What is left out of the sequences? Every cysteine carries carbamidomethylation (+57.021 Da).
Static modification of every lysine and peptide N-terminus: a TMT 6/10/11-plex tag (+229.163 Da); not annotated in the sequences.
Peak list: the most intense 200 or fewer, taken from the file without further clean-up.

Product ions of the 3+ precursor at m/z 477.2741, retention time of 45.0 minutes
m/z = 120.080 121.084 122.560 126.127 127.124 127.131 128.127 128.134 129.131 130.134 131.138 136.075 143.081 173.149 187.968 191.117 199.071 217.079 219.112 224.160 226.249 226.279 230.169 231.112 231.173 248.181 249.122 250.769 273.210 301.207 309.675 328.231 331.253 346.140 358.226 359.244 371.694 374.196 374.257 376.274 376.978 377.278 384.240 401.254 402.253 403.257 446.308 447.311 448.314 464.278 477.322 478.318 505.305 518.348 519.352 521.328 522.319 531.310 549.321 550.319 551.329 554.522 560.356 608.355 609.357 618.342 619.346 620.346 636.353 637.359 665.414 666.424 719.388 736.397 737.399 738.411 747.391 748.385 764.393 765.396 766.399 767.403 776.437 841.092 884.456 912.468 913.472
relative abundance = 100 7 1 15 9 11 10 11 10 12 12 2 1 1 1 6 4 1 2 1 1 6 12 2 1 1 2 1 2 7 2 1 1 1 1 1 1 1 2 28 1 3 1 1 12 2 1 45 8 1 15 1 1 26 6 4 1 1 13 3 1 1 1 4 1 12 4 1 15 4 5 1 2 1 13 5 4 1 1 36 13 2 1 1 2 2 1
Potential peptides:
1) ATFSEFAAK, confident
Elemental formula: C61[13C]8H106N12[15N]2O18
Theoretical neutral mass: 1428.8019 Da
Intensity explained: 89%
Backbone bonds with an ion: 8 of 8
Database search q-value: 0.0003
Measured neutral mass: 1428.800 Da
Peaks accounted for: 376.274 = y1 | 447.311 = y2 | 224.160 = y2++ | 518.348 = y3 | 665.414 = y4 | 301.207 = b1 | 402.253 = b2 | 549.321 = b3 | 636.353 = b4 | 765.396 = b5 | 912.468 = b6 | 359.244 = y1-NH3 | 384.240 = b2-H2O | 531.310 = b3-H2O | 618.342 = b4-H2O | 747.391 = b5-H2O | 273.210 = a1 | 374.257 = a2 | 521.328 = a3 | 608.355 = a4 | 737.399 = a5 | 143.081 = internal AA | 191.117 = internal FA-CO | 199.071 = internal SE-H2O | 217.079 = internal SE | 219.112 = internal FA | 231.112 = internal TF-H2O | 249.122 = internal TF | 120.080 = imm. F | 230.169 = cleaved tag | 126.127 = reporter ion | 127.124 = reporter ion | 127.131 = reporter ion | 128.127 = reporter ion | 128.134 = reporter ion | 129.131 = reporter ion | 130.134 = reporter ion | 131.138 = reporter ion | 121.084 = imm. F isotope | 231.173 = cleaved tag isotope | 377.278 = y1 isotope | 403.257 = b2 isotope | 448.314 = y2 isotope | 519.352 = y3 isotope | 609.357 = a4 isotope | 619.346 = b4-H2O isotope | 620.346 = b4-H2O 2nd isotope | 637.359 = b4 isotope | 766.399 = b5 isotope | 767.403 = b5 2nd isotope | 913.472 = b6 isotope

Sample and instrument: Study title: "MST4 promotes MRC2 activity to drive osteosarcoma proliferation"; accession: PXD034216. The biological material was derived from Homo sapiens. The proteins had been digested by trypsin. Which instrument and fragmentation? Orbitrap Fusion and HCD.